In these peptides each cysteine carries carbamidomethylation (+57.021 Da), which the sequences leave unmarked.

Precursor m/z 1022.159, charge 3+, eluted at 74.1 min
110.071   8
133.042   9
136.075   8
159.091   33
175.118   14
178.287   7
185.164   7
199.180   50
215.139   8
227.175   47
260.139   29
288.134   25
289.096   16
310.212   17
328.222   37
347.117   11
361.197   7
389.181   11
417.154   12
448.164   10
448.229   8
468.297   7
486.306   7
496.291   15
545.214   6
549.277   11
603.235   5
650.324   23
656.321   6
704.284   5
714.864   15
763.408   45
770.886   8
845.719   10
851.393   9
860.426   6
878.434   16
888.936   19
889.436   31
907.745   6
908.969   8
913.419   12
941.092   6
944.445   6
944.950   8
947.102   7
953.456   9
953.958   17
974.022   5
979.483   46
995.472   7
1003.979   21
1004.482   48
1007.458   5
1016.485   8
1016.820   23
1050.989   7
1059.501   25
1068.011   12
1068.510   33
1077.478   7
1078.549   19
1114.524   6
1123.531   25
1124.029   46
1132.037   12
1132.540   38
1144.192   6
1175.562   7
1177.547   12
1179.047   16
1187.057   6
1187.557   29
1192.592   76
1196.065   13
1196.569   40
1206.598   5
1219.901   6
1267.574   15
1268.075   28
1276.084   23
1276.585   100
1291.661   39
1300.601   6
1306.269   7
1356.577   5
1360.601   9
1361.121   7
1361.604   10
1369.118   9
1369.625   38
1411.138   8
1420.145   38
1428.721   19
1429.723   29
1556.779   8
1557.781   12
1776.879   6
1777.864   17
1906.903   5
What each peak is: 175.118: y1; 361.197: y2; 448.229: y3; 549.277: y4; 650.324: y5; 763.408: y6; 878.434: y7; 979.483: y8; 1078.549: y9; 1192.592: y10; 1291.661: y11; 1428.721: y12; 714.864: y12^2+; 1556.779: y13; 860.426: y14^2+; 888.936: y15^2+; 953.456: y16^2+; 1003.979: y17^2+; 1068.011: y18^2+; 1132.037: y19^2+; 1196.065: y20^2+; 1276.084: y21^2+; 1369.118: y22^2+; 227.175: b2; 328.222: b3; 1175.562: y10-NH3; 944.445: y16-H2O^2+; 944.950: y16-NH3^2+; 995.472: y17-NH3^2+; 1059.501: y18-NH3^2+; 1123.531: y19-NH3^2+; 1187.057: y20-H2O^2+; 1187.557: y20-NH3^2+; 1267.574: y21-NH3^2+; 1360.601: y22-NH3^2+; 1411.138: y23-NH3^2+; 310.212: b3-H2O; 496.291: b4-H2O; 656.321: b5-H2O; 913.419: b7-NH3; 1300.601: b22-NH3^2+; 199.180: a2; 1016.485: prec-NH3^3+; 215.139: internal LT; 260.139: internal TW-CO; 288.134: internal TW; 289.096: internal CQ; 347.117: internal WC; 417.154: internal CQQ; 448.164: internal TWC; 545.214: internal CQQQ; 603.235: internal WCQQ; 110.071: imm. H; 133.042: imm. C(cam); 136.075: imm. Y; 159.091: imm. W; 889.436: y15^2+ iso1; 953.958: y16^2+ iso1; 1004.482: y17^2+ iso1; 1016.820: prec-NH3^3+ iso1; 1124.029: y19-NH3^2+ iso1; 1268.075: y21-NH3^2+ iso1; 1429.723: y12 iso1; 1557.781: y13 iso1
Rank 1: LLTWCQQQTEGYQHVNVTDLTTSWR
Confidence: confident, 99%
Molecular formula: C134H202N38O43S
Calculated mass: 3063.4509 Da
Intensity explained: 70%
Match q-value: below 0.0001
Protein's organism: Homo sapiens
Neutral mass: 3063.455 Da
Order not fixed by the main ion series: none

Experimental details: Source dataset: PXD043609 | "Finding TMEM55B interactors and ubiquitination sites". The biological source of the sample is Homo sapiens. Conditions of this sample: strain: U2OS; material: cells; genotype: overexpression of TMEM55B-GFP; extract: GFP immunoprecipitation, gel bands. Proteolysis was carried out with trypsin. Instrument: Orbitrap Fusion Lumos; fragmentation: HCD.